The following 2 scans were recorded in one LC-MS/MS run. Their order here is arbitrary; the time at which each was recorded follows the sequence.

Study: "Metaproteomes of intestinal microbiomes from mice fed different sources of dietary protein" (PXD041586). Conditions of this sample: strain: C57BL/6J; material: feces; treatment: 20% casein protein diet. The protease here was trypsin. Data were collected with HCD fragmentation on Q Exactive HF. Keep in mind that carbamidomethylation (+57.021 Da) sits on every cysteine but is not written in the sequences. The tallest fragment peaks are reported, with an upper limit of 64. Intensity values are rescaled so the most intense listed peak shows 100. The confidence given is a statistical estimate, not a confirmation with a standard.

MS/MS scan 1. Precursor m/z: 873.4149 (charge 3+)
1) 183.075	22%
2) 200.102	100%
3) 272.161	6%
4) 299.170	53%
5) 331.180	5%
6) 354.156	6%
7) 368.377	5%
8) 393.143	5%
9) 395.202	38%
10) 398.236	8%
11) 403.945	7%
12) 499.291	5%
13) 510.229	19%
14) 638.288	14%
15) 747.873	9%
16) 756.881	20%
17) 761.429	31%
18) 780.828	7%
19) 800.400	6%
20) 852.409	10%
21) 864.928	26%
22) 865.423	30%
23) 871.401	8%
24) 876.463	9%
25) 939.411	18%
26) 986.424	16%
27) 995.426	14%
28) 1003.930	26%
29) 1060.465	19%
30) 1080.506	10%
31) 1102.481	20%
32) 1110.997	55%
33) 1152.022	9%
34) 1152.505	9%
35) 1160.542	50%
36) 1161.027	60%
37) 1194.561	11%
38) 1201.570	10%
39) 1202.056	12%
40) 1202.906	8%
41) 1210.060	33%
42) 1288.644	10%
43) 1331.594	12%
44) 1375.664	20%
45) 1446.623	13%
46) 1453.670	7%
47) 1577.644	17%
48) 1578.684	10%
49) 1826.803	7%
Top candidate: AQVVTIENSVMDHNNNTIQN[Deamidated]GYR
ID confidence: 99%
Fragment ions:
y3 395.202
y4 510.229
y5 638.288
y7 852.409
y9 1080.506
y10 1194.561
y11 1331.594
y12 1446.623
y16 2+ 939.411
y17 2+ 1003.930
y18 2+ 1060.465
y19 2+ 1110.997
y20 2+ 1160.542
y21 2+ 1210.060
b2 200.102
b3 299.170
b4 398.236
b5 499.291
y13-NH3 2+ 780.828
y17-NH3 2+ 995.426
y19-NH3 2+ 1102.481
y20-NH3 2+ 1152.022
y21-NH3 2+ 1201.570
b2-NH3 183.075
Elution time: 65.9 minutes

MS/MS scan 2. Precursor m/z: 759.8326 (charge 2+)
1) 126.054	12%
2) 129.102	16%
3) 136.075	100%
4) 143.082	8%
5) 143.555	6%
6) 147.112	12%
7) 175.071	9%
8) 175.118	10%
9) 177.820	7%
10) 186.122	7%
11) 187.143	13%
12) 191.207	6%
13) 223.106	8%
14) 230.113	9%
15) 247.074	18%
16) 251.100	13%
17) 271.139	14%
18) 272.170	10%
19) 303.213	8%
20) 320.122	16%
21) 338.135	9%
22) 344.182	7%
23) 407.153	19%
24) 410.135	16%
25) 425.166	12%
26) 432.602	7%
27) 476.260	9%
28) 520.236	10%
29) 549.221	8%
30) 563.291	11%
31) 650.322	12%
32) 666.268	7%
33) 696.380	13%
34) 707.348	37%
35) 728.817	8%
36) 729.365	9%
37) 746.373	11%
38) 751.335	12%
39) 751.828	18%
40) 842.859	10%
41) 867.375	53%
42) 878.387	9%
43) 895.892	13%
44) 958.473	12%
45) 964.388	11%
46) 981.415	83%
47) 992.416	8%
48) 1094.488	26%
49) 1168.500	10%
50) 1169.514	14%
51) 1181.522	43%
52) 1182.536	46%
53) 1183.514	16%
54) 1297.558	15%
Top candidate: SSYSLNCGSSGFRP
ID confidence: 99%
Fragment ions:
y2 272.170
y4 476.260
y5 563.291
y6 650.322
y7 707.348
y8 867.375
y9 981.415
y10 1094.488
y11 1181.522
b2 175.071
b3 338.135
b4 425.166
y9-NH3 964.388
b3-H2O 320.122
b4-H2O 407.153
b5-H2O 520.236
internal SY-CO 223.106
internal SY 251.100
imm(Y) 136.075
Elution time: 57.9 minutes